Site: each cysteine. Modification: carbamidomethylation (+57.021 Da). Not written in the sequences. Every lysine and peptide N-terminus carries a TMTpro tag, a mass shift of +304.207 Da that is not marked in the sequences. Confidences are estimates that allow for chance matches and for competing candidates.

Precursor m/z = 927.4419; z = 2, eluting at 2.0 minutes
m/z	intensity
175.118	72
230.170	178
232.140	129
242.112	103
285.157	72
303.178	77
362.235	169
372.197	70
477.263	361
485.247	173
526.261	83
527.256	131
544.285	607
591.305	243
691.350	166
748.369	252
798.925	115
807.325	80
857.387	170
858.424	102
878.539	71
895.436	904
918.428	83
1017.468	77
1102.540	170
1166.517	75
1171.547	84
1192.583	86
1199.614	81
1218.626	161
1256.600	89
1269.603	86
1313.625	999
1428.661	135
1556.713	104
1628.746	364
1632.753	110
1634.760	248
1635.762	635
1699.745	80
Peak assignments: 175.118 (y1 +R) | 232.140 (y2 +G) | 303.178 (y3 +A) | 544.285 (y6 +P(+15.99)GA) | 691.350 (y7 +F) | 748.369 (y8 +G) | 1166.517 (y12) | 362.235 (b1 +G) | 477.263 (b2 +D) | 591.305 (b4 +GG) | 858.424 (b7 +PP(+15.99)G) | 527.256 (y6-NH3) | 1256.600 (y14-CH4SO) | 1313.625 (y15-CH4SO) | 895.436 (precursor-CH4SO++) | 918.428 (precursor-H2O++) | 242.112 (internal P(+15.99)GA)
Candidate: GDGGPP(+15.99)GM(+15.99)TGFP(+15.99)GAAGR
ID confidence: moderate, 70%
Runners-up: none in contention
Measured neutral mass: 1852.869 Da

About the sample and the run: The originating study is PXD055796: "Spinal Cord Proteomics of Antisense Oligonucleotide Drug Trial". Biological source: Homo sapiens. Sample details: run type: fraction series; material: spinal cord tissue; extract: high-pH reversed-phase peptide fraction; fraction: 55. The protease used was trypsin. The peptide ions were fragmented by HCD; the mass spectrometer was Orbitrap Astral.